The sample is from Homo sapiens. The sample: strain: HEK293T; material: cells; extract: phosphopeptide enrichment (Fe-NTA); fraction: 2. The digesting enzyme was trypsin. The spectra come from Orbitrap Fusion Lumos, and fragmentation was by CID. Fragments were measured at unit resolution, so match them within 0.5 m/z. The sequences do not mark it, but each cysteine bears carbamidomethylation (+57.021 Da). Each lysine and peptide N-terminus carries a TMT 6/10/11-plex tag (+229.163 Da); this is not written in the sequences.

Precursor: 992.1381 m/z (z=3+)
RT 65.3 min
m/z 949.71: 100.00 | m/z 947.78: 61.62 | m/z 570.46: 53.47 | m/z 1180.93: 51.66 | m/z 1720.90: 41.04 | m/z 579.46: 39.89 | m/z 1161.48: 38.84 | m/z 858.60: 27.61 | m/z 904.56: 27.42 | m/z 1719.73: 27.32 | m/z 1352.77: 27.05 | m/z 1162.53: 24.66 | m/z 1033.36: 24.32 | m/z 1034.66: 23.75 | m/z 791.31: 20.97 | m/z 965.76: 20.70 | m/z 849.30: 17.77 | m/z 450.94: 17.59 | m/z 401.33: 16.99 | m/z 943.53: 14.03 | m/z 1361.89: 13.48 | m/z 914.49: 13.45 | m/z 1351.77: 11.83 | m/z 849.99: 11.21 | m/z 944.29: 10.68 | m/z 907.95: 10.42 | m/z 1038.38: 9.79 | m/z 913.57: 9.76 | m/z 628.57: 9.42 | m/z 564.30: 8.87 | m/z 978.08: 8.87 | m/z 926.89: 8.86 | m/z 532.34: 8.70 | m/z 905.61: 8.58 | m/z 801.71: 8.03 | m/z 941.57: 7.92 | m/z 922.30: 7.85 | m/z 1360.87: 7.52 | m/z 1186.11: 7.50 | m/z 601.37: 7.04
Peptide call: EESSELEQPFAQDTS[Phospho]SVGPDRK
ID confidence: 50%
Not ruled out: EESSELEQPFAQDTSS[Phospho]VGPDRK, 25%; EESSELEQPFAQDT[Phospho]SSVGPDRK, 15%
The peaks do not settle the modification site.
Measured neutral mass: 2973.392 Da
Fragment ions under the best match:
m/z 949.71: 100.00 = ? | m/z 947.78: 61.62 = ? | m/z 570.46: 53.47 = ? | m/z 1180.93: 51.66 = ? | m/z 1720.90: 41.04 = ? | m/z 579.46: 39.89 = y9-H3PO4^2+ | m/z 1161.48: 38.84 = b8 | m/z 858.60: 27.61 = y14-H3PO4^2+ or y13^2+ | m/z 904.56: 27.42 = ? | m/z 1719.73: 27.32 = b13 | m/z 1352.77: 27.05 = ? | m/z 1162.53: 24.66 = b8 isotope | m/z 1033.36: 24.32 = b7 | m/z 1034.66: 23.75 = ? | m/z 791.31: 20.97 = b5 | m/z 965.76: 20.70 = ? | m/z 849.30: 17.77 = ? | m/z 450.94: 17.59 = y6^2+ | m/z 401.33: 16.99 = y5^2+ | m/z 943.53: 14.03 = ? | m/z 1361.89: 13.48 = ? | m/z 914.49: 13.45 = ? | m/z 1351.77: 11.83 = ? | m/z 849.99: 11.21 = y13-H2O^2+ | m/z 944.29: 10.68 = ? | m/z 907.95: 10.42 = ? | m/z 1038.38: 9.79 = b16^2+ or b17-H3PO4^2+ | m/z 913.57: 9.76 = ? | m/z 628.57: 9.42 = y9^2+ | m/z 564.30: 8.87 = ? | m/z 978.08: 8.87 = ? | m/z 926.89: 8.86 = ? | m/z 532.34: 8.70 = y2 | m/z 905.61: 8.58 = ? | m/z 801.71: 8.03 = ? | m/z 941.57: 7.92 = ? | m/z 922.30: 7.85 = y15-H3PO4^2+ | m/z 1360.87: 7.52 = ? | m/z 1186.11: 7.50 = ? | m/z 601.37: 7.04 = ?